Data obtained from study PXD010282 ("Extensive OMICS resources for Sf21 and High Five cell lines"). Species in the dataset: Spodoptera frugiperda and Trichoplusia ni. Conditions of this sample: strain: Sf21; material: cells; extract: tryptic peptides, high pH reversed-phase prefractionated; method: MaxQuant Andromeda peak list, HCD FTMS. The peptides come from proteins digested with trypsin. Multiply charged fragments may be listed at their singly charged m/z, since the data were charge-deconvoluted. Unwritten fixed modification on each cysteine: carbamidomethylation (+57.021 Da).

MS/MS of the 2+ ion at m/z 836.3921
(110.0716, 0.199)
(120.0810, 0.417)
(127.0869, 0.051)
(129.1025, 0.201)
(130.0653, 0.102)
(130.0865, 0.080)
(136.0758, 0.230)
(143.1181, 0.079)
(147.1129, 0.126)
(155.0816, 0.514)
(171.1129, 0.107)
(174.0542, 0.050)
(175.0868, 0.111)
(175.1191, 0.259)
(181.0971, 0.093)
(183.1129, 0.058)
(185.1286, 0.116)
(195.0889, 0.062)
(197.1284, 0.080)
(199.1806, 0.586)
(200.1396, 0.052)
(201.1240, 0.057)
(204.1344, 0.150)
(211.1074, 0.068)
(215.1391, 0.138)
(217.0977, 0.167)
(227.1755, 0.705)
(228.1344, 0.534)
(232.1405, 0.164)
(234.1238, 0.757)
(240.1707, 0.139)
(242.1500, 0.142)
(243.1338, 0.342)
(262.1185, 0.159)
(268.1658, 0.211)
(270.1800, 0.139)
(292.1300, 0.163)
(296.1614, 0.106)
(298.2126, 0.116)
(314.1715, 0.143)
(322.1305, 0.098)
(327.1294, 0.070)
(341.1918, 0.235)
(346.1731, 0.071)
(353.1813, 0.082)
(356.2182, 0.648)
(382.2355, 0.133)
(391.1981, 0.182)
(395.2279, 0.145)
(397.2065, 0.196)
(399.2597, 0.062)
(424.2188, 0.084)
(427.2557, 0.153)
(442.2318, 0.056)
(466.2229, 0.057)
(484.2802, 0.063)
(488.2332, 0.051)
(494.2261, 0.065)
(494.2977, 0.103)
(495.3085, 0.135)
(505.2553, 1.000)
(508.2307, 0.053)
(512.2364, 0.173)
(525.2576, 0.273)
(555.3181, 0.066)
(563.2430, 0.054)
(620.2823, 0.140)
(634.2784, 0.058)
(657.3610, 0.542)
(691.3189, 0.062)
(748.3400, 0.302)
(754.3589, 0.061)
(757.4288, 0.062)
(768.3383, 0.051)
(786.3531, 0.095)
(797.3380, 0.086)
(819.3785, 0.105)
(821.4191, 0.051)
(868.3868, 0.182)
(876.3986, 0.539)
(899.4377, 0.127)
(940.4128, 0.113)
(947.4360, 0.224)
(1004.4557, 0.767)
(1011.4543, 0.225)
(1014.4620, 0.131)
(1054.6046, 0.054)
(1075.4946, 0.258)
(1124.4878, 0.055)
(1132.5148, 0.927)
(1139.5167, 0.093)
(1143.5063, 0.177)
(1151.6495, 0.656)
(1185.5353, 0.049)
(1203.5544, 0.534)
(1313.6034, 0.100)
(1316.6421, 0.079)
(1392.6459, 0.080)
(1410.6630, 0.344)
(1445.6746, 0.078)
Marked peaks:
- 147.1129: y(1)
- 204.1344: y(2)
- 341.1918: y(3)
- 786.3531: y(6)
- 899.4377: y(7)
- 1014.4620: y(8)
- 1143.5063: y(9)
- 1313.6034: y(11)
- 1410.6630: y(12)
- 262.1185: b(2)
- 129.1025: y(1)-H2O
- 130.0865: y(1)-NH3
- 525.2576: y(4)-H2O
- 768.3383: y(6)-H2O
- 620.2823: y(10)-NH3²⁺
- 1392.6459: y(12)-H2O
- 234.1238: a(2)
- 110.0716: H immonium
- 120.0810: F immonium
Proposed sequence: NFPGIEDLENW[+15.9949]HGK
Estimated confidence: 0.75
Measured neutral mass: 1670.770 Da